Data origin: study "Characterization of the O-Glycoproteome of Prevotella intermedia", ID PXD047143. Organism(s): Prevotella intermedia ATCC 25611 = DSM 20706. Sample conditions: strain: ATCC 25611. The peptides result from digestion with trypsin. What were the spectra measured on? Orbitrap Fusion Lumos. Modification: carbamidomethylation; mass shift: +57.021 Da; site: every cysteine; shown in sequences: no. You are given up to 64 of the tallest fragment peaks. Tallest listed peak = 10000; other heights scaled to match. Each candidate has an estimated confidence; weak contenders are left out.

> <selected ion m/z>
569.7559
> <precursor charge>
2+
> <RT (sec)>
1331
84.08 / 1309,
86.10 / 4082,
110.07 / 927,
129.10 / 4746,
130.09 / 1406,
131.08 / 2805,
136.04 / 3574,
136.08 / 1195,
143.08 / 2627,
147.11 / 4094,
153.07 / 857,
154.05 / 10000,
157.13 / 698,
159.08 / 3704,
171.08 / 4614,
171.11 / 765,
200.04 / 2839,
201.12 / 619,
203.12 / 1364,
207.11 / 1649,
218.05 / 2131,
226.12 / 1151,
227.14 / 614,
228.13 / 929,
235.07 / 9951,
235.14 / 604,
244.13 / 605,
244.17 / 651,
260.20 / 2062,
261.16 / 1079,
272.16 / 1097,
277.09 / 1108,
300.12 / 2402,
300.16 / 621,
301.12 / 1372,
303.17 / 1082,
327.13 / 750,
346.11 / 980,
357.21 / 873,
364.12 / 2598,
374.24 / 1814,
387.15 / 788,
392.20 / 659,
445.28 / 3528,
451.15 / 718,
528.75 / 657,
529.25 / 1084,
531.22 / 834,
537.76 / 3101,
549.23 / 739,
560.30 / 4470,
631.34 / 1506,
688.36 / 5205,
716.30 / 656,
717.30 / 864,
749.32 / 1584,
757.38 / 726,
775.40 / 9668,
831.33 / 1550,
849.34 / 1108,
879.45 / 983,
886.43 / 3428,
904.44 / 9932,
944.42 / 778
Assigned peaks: {"84.08": "immonium K-NH3", "86.10": "immonium L/I", "129.10": "y1-H2O", "130.09": "y1-NH3", "147.11": "y1", "171.08": "b2-CH4SO", "228.13": "internal NL", "235.07": "b2", "260.20": "y2", "277.09": "internal M[Oxidation]E", "300.12": "b3-CH4SO", "301.12": "internal N[Deamidated]AN", "346.11": "b3-H2O", "357.21": "y3-NH3", "364.12": "b3", "374.24": "y3", "387.15": "b4-CH4SO", "445.28": "y4", "451.15": "b4", "537.76": "precursor-CH4SO++", "560.30": "y5", "631.34": "y6", "688.36": "y7", "757.38": "y8-H2O", "775.40": "y8", "886.43": "y9-H2O", "904.44": "y9"}
Candidates, best first: {"SM[Oxidation]ESGAN[Deamidated]ANLK": "almost certain"}
Formula: C44H75N13O20S
Error: +0.0 ppm
Explained intensity: 61%
Backbone bonds with an ion: 9 of 10
Source protein: MotA/TolQ/ExbB proton channel family protein (CLI71_07610, A0A0H5B5E1)
Location: 144-154
Neutral mass: 1137.497 Da
Stretches of unproven order: S1-M2